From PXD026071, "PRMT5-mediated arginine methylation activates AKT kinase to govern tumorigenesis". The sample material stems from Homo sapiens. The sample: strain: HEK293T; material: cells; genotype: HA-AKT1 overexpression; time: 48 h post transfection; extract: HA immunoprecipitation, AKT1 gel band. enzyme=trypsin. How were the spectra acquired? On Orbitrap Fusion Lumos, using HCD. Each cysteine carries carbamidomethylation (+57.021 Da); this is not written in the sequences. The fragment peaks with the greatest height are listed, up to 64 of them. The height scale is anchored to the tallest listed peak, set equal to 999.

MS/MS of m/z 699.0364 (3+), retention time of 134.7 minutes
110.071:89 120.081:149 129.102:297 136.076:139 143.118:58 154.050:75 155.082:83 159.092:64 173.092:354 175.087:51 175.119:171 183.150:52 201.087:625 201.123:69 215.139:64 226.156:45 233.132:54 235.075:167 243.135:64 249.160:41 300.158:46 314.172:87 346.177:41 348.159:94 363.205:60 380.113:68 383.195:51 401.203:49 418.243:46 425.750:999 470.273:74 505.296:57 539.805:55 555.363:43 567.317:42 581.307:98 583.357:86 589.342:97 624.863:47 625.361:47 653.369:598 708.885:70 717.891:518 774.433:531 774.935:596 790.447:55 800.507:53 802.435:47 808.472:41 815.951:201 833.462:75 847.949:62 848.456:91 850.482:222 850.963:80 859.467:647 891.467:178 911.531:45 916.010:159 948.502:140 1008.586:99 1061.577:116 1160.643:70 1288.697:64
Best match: AEISM[Oxidation]LEGAVLDIRYGVSR
Chance of being right: 99%
Chemical formula: C90H151N25O30S; Calculated mass: 2094.0779 Da; Error: +4.5 ppm; Bond coverage: 13 of 18; Source protein: Glutathione S-transferase class-mu 26 kDa isozyme (P08515); Organism: Schistosoma japonicum; Neutral mass: 2094.087 Da
Identified fragments: 136.076 immonium Y, 173.092 a2, 175.119 y1, 201.087 b2, 201.123 internal IS, 215.139 internal EI-CO, 235.075 internal SM[Oxidation], 243.135 internal EI, 300.158 internal LEG, 314.172 b3, 348.159 internal ISM[Oxidation], 383.195 b4-H2O, 401.203 b4, 418.243 y4, 425.750 y7 2+, 539.805 y9 2+, 581.307 y5, 589.342 y10 2+, 624.863 y11 2+, 625.361 y11 2+ M+1, 653.369 y12 2+, 708.885 y13-H2O 2+, 717.891 y13 2+, 774.433 y14 2+, 774.935 y14 2+ M+1, 815.951 y15-CH4SO 2+, 833.462 y7-NH3, 847.949 y15 2+, 848.456 y15 2+ M+1, 859.467 y16-CH4SO 2+, 891.467 y16 2+, 948.502 y8-NH3, 1061.577 y9-NH3, 1160.643 y10-NH3, 1288.697 y12-NH3